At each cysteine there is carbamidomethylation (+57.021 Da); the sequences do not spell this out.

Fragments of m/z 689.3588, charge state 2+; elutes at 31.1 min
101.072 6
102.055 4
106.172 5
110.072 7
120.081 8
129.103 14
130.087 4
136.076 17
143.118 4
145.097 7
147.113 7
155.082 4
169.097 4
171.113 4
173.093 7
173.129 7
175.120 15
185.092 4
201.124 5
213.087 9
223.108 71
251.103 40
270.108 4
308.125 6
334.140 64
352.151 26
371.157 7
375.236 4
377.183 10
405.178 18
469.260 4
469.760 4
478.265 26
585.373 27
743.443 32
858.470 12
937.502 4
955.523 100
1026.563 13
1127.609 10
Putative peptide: SYTAPDGTPISLR
Estimated confidence: 0.99
Also possible: none close
Theoretical neutral mass: 1376.6936 Da; Error: +6.9 ppm; Bond coverage: 8 of 12; Protein: Endocuticle structural glycoprotein Abd-2 (Abd-2, A0A222NTA3); Protein positions: 87-99; Precursor neutral mass: 1376.703 Da; Termini: one end was not made by the enzyme; Order not fixed by the main ion series: S1-Y2, G7-T8, P9-I10, S11-L12
Assignments: 175.120 -> y1 | 375.236 -> y3 | 585.373 -> y5 | 743.443 -> y7 | 858.470 -> y8 | 955.523 -> y9 | 478.265 -> y9^2+ | 1026.563 -> y10 | 1127.609 -> y11 | 251.103 -> b2 | 352.151 -> b3 | 469.260 -> y9-H2O^2+ | 334.140 -> b3-H2O | 405.178 -> b4-H2O | 223.108 -> a2 | 145.097 -> internal TA-CO | 155.082 -> internal TA-H2O | 169.097 -> internal AP | 173.093 -> internal TA | 173.129 -> internal IS-CO | 185.092 -> internal PD-CO | 201.124 -> internal IS | 213.087 -> internal PD | 270.108 -> internal PDG | 371.157 -> internal PDGT | 136.076 -> Y immonium | 469.760 -> y9-H2O^2+ isotope

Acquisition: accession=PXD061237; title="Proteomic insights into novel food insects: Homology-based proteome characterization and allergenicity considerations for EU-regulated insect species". The sample: material: dried whole insect powder. The protein sample was treated with trypsin for digestion. Instrument: Q Exactive HF.